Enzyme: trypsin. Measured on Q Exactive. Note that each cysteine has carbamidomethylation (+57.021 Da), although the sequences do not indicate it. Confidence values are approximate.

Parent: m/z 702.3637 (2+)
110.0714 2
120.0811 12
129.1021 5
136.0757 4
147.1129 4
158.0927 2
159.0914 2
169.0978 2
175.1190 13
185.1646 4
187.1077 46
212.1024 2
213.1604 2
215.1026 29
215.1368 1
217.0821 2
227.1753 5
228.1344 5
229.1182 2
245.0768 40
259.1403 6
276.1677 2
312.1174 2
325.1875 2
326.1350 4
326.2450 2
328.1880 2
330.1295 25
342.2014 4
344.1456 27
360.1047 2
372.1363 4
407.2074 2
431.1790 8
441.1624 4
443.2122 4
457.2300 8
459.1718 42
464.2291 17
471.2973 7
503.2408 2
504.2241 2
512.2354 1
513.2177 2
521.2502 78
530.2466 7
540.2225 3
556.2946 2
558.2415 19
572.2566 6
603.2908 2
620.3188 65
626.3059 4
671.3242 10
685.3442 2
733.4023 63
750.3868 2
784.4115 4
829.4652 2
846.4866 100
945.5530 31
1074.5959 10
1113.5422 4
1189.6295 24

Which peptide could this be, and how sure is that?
{"DVDEVLLVGGMTR": "high"}

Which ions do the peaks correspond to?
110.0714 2 ?
120.0811 12 ?
129.1021 5 ?
136.0757 4 ?
147.1129 4 ?
158.0927 2 y1-17
159.0914 2 ?
169.0978 2 ?
175.1190 13 y1
185.1646 4 int(VL-28)
187.1077 46 a2
212.1024 2 ?
213.1604 2 int(VL)
215.1026 29 b2
215.1368 1 ?
217.0821 2 int(DE-28)
227.1753 5 int(LL)
228.1344 5 ?
229.1182 2 int(EV)
245.0768 40 int(DE)
259.1403 6 y2-17
276.1677 2 y2
312.1174 2 b3-18
325.1875 2 ?
326.1350 4 int(VDE-18)
326.2450 2 int(VLL)
328.1880 2 ?
330.1295 25 b3
342.2014 4 int(EVL)
344.1456 27 int(VDE)
360.1047 2 ?
372.1363 4 ?
407.2074 2 y3
431.1790 8 a4
441.1624 4 b4-18
443.2122 4 int(VDEV)
457.2300 8 int(DEVL)
459.1718 42 b4
464.2291 17 y4
471.2973 7 ?
503.2408 2 y5-18
504.2241 2 y5-17
512.2354 1 ?
513.2177 2 ?
521.2502 78 y5
530.2466 7 a5
540.2225 3 ?
556.2946 2 ?
558.2415 19 b5
572.2566 6 ?
603.2908 2 y6-17
620.3188 65 y6
626.3059 4 ?
671.3242 10 b6
685.3442 2 ?
733.4023 63 y7
750.3868 2 ?
784.4115 4 b7
829.4652 2 y8-17
846.4866 100 y8
945.5530 31 y9
1074.5959 10 y10
1113.5422 4 ?
1189.6295 24 y11

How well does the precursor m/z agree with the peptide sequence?
The calculated m/z comes out at 702.3636, for an error of +0.2 ppm.

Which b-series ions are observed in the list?
b2, b3, b4, b5, b6 and b7.

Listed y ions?
y1, y2, y3, y4, y5, y6, y7, y8, y9, y10 and y11.